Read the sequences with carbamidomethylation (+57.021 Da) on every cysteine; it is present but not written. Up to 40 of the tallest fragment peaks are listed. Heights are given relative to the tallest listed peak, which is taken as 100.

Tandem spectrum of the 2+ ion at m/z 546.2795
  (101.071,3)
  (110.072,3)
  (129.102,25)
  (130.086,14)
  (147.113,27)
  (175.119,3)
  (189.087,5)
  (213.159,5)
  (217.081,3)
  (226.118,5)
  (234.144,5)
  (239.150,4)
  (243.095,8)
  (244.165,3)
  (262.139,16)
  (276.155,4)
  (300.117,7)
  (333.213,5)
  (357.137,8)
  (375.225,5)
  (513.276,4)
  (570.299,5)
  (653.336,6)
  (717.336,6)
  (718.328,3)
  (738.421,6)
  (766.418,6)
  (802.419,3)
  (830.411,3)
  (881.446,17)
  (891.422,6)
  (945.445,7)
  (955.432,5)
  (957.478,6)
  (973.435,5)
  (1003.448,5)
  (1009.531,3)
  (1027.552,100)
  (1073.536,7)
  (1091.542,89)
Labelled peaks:
147.113: y1
262.139: y2
375.225: y3
513.276: b4
570.299: b5
717.336: b6
830.411: b7
945.445: b8
129.102: y1-H2O
130.086: y1-NH3
239.150: b2-NH3
653.336: b6-CH4SO
766.418: b7-CH4SO
881.446: b8-CH4SO
802.419: a7
101.071: Q immonium
Putative peptide: VRQEGM[+15.9949]LDK
Certainty: 99%
PTMs: oxidation on M6
Calculated mass: 1090.5441 Da
Mass error: +0.3 ppm
Intensity explained: 34%
Backbone bonds with an ion: 5 of 8
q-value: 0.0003
Protein match: Chromosomal protein D1 (si:ch211-288g17.3, A3KPI6)
Species: Danio rerio
Measured neutral mass: 1090.544 Da

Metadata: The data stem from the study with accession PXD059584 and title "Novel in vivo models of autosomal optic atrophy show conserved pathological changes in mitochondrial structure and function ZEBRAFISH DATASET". Organism: Danio rerio. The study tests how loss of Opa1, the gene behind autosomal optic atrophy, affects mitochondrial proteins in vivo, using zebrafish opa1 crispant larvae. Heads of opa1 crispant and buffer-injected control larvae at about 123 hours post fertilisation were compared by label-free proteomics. Recorded for this sample: material: larval heads. Protein digestion was performed with trypsin. Acquisition instrument: Q Exactive. Multiply charged fragments may be listed at their singly charged m/z, since the data were charge-deconvoluted.